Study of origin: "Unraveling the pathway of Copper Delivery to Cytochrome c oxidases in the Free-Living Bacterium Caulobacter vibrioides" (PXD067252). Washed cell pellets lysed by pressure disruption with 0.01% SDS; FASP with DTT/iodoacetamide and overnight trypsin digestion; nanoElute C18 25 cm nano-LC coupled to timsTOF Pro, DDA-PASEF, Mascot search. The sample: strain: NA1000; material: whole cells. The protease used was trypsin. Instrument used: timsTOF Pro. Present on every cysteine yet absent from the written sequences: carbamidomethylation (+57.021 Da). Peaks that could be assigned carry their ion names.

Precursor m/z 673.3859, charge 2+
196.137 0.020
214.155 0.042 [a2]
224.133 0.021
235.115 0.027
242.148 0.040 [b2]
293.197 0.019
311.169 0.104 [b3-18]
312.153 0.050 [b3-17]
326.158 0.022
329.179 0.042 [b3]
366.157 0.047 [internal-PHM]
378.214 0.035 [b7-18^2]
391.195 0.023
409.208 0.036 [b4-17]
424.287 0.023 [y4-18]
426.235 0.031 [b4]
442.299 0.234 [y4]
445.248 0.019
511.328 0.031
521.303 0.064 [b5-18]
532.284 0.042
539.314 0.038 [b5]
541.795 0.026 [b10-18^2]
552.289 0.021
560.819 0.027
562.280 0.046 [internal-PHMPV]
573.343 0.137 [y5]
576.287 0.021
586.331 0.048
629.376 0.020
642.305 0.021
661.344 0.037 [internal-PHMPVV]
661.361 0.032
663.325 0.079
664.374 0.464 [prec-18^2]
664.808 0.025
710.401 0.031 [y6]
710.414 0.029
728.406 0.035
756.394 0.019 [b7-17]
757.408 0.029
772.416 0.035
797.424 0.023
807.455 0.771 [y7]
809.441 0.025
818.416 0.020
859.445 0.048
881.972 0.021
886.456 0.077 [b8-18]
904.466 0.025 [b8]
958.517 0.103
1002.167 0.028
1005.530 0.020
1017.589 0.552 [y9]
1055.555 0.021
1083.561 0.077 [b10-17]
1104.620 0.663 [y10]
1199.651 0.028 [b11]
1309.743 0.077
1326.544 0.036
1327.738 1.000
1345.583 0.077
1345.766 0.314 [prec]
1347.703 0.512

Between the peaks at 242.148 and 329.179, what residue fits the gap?
The spacing of 87.031 matches serine (S), whose residue mass is 87.032.

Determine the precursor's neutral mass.
By the relation M = (m/z − 1.00728) × 2, M is 1344.757 Da.

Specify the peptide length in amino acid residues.
It has 12 residues.

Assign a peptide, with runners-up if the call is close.
QISPLPHMPVVK
P(correct): 0.99

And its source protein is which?
Succinate dehydrogenase iron-sulfur subunit (CCNA_03641, A0A0H3CC40), residues 113 to 124.